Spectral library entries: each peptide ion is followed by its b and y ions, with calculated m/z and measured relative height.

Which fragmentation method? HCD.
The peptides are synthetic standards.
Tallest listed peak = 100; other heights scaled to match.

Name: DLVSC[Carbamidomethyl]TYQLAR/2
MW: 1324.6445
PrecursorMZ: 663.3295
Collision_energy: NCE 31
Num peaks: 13
175.119 6 y1+
229.118 56 b2+
246.156 6 y2+
328.187 10 b3+
359.240 7 y3+
415.219 3 b4+
456.224 3 y7++
487.299 8 y4+
650.362 14 y5+
751.410 22 y6+
911.440 26 y7+
998.472 100 y8+
1097.541 19 y9+

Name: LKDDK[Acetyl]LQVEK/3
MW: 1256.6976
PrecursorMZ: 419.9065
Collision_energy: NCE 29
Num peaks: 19
147.113 69 y1+
242.186 21 b2+
276.155 43 y2+
308.687 3 y5++
321.676 20 b5++
357.213 13 b3+
375.224 62 y3+
378.219 5 b6++
442.248 2 b7++
472.240 15 b4+
503.282 54 y4+
572.814 46 y9++
616.366 36 y5+
642.346 100 b5+
755.430 17 b6+
786.472 3 y6+
883.488 7 b7+
901.499 3 y7+
1016.526 7 y8+

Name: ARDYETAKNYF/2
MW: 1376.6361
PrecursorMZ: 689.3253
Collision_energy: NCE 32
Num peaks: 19
166.086 6 y1+
228.146 6 b2+
329.150 26 y2+
343.172 13 b3+
368.667 2 b6++
443.193 4 y3+
468.233 8 b8++
506.236 6 b4+
525.254 100 b9++
571.287 8 y4+
575.756 4 y9++
606.786 39 b10++
635.278 30 b5+
642.325 2 y5+
736.326 28 b6+
743.372 2 y6+
807.363 79 b7+
935.458 73 b8+
1049.501 18 b9+

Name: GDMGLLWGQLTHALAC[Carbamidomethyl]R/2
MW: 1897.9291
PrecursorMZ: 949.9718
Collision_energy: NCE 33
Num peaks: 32
175.119 8 y1+
304.096 5 b3+
335.150 10 y2+
361.118 21 b4+
406.187 20 y3+
474.202 38 b5+
519.271 17 y4+
535.282 1 y9++
563.793 11 y10++
587.286 20 b6+
590.308 24 y5+
656.833 29 y11++
713.375 19 y12++
727.367 28 y6+
769.917 4 y13++
773.365 11 b7+
798.427 6 y14++
828.414 35 y7+
830.387 3 b8+
863.948 9 y15++
941.499 32 y8+
958.445 2 b9+
1069.557 16 y9+
1071.529 2 b10+
1126.579 100 y10+
1172.577 1 b11+
1309.636 2 b12+
1312.658 72 y11+
1380.673 2 b13+
1425.742 19 y12+
1493.757 2 b14+
1538.826 1 y13+

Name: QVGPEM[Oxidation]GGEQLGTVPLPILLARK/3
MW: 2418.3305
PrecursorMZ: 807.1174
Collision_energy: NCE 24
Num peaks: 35
147.113 1 y1+
228.134 14 b2+
285.156 5 b3+
374.251 2 y3+
405.782 21 y7++
462.324 2 y8++
487.335 2 y4+
510.850 59 y9++
511.251 2 b5+
560.384 9 y10++
600.419 3 y5+
610.908 3 y11++
639.419 9 y12++
658.286 2 b6+
695.961 5 y13++
713.503 1 y6+
759.990 3 y14++
810.556 26 y7+
824.511 1 y15++
853.022 3 y16++
881.533 24 y17++
901.372 2 b9+
923.640 3 y8+
955.051 10 y18++
1020.693 100 y9+
1029.431 9 b10+
1068.098 9 y20++
1096.609 36 y21++
1119.761 3 y10+
1142.515 1 b11+
1199.536 2 b12+
1220.809 2 y11+
1277.830 5 y12+
1300.584 3 b13+
1399.652 7 b14+

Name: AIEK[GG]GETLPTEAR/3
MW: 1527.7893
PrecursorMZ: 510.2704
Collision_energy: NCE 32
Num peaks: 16
175.119 4 y1+
185.128 8 b2+
246.156 11 y2+
287.153 28 y5++
314.171 1 b3+
375.199 5 y3+
476.246 16 y4+
573.299 100 y5+
608.320 2 y10++
686.383 4 y6+
742.373 3 b6+
787.431 4 y7+
843.421 10 b7+
916.473 1 y8+
956.505 2 b8+
973.495 6 y9+

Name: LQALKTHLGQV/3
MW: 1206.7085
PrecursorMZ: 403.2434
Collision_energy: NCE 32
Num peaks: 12
118.086 50 y1+
242.150 100 b2+
313.187 49 b3+
396.740 6 b7++
416.250 12 y4+
453.282 6 b8++
483.790 9 y9++
654.357 7 y6+
782.452 10 y7+
792.473 11 b7+
895.536 6 y8+
962.578 4 b9+

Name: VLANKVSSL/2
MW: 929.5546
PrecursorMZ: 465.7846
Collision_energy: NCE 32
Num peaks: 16
132.102 13 y1+
213.160 54 b2+
219.134 16 y2+
284.197 3 b3+
306.166 2 y3+
398.240 2 b4+
405.234 2 y4+
416.250 3 y8++
526.335 22 b5+
533.329 19 y5+
625.403 5 b6+
647.372 28 y6+
712.435 4 b7+
718.409 100 y7+
799.467 2 b8+
831.493 20 y8+

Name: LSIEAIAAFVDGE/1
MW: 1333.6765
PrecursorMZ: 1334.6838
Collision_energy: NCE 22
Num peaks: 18
320.109 3 y3+
419.177 5 y4+
443.250 4 b4+
514.287 42 b5+
566.246 10 y5+
627.371 40 b6+
637.283 16 y6+
698.408 58 b7+
708.320 53 y7+
769.445 90 b8+
821.404 26 y8+
892.441 10 y9+
916.514 100 b9+
1015.582 63 b10+
1021.484 5 y10+
1130.609 24 b11+
1134.568 3 y11+
1187.631 14 b12+

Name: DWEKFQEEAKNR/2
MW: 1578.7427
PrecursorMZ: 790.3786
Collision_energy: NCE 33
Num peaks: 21
175.119 11 y1+
289.162 10 y2+
302.114 51 b2+
417.257 10 y3+
431.156 17 b3+
488.294 22 y4+
511.257 6 y8++
559.251 3 b4+
575.304 46 y9++
617.337 22 y5+
639.826 25 y10++
706.320 14 b5+
732.865 29 y11++
746.379 32 y6+
834.378 3 b6+
874.438 52 y7+
963.421 2 b7+
1021.506 100 y8+
1092.463 2 b8+
1149.601 27 y9+
1278.644 14 y10+

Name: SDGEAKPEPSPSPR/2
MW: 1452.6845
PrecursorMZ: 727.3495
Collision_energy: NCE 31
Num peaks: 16
203.066 3 b2+
260.088 3 b3+
389.130 9 b4+
433.722 3 y8++
456.257 3 y4+
460.167 10 b5+
497.769 9 y9++
533.288 6 y10++
588.262 4 b6+
626.320 17 y12++
640.341 23 y6+
769.384 3 y7+
814.358 4 b8+
866.437 100 y8+
994.532 7 y9+
1065.569 4 y10+